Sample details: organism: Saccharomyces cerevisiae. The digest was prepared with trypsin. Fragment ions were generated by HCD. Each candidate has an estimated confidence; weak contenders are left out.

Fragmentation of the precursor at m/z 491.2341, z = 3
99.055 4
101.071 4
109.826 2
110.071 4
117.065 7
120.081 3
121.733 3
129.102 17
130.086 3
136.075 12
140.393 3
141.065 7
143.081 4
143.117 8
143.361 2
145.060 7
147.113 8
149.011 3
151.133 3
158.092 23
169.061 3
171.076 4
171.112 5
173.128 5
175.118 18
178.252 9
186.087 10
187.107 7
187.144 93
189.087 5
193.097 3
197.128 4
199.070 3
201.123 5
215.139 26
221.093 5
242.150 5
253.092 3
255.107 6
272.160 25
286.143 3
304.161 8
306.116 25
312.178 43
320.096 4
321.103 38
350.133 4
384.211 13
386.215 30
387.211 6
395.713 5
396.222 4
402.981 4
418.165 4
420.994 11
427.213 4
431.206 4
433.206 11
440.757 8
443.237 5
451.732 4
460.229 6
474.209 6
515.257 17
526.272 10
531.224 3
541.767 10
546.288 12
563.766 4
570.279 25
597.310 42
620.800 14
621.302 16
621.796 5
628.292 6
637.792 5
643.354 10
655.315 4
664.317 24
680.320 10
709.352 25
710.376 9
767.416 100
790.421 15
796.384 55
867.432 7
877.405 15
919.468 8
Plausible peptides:
  GSSTGYEFKEPNR 0.99
Modifications: none | Formula: C63H94N18O23 | Theoretical neutral mass: 1470.6739 Da | Precursor mass error: +4.4 ppm | Explained intensity: 24% | Cleavages seen: 10 of 12 | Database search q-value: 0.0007 | Residues the ladder does not order: G1-S2, P11-N12
Peak assignments: a2 = 117.07; imm F = 120.08; imm Y = 136.08; b2 = 145.06; y1-NH3 = 158.09; y1 = 175.12; int(GYE) = 350.13; y3 = 386.22; y6^2 = 395.71; y4 = 515.26; y8^2 = 541.77; y9^2 = 570.28; y10^2 = 620.80; y10^2 13C = 621.30; y5 = 643.35; y11-H2O^2 = 655.32; y11^2 = 664.32; y6 = 790.42; y7 = 919.47